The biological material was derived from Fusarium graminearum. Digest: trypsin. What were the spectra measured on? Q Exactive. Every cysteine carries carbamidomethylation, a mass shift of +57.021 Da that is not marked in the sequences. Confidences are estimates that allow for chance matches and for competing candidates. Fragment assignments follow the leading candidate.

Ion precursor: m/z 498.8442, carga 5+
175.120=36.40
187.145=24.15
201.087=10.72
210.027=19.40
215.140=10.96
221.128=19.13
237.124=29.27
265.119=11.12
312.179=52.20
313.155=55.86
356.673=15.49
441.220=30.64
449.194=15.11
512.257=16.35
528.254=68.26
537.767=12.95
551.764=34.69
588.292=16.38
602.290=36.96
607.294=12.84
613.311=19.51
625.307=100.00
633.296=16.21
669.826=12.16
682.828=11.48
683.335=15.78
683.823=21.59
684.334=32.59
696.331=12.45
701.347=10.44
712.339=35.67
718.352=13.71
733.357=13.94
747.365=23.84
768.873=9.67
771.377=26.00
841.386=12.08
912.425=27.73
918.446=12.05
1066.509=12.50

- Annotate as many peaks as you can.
  175.12  y1 +R
312.18  y2 +H
441.22  y3 +E
528.25  y4 +S
625.31  y5 +P
313.16  y5++
712.34  y6 +S
356.67  y6++
841.39  y7 +E
912.43  y8 +A
215.14  b2 +LT
1066.51  b9
607.29  y5-H2O
187.15  a2
201.09  int AE
237.12  int TY-CO
265.12  int TY

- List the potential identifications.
  LTYTHGQHQIHYVAESPSEHR
Confidence in the match: confident, 99%

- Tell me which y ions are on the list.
  y1, y2, y3, y4, y5, y6, y7 and y8.

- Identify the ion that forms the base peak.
  The signal at m/z 625.307 is annotated y5: the last 5 residues (PSEHR), charge 1+.

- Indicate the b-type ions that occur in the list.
  b2 and b9.

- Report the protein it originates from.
  Synaptobrevin homolog YKT6 (FUG_LOCUS237217, A0A2H3GZ22, Gibberella zeae), residues 53 to 73.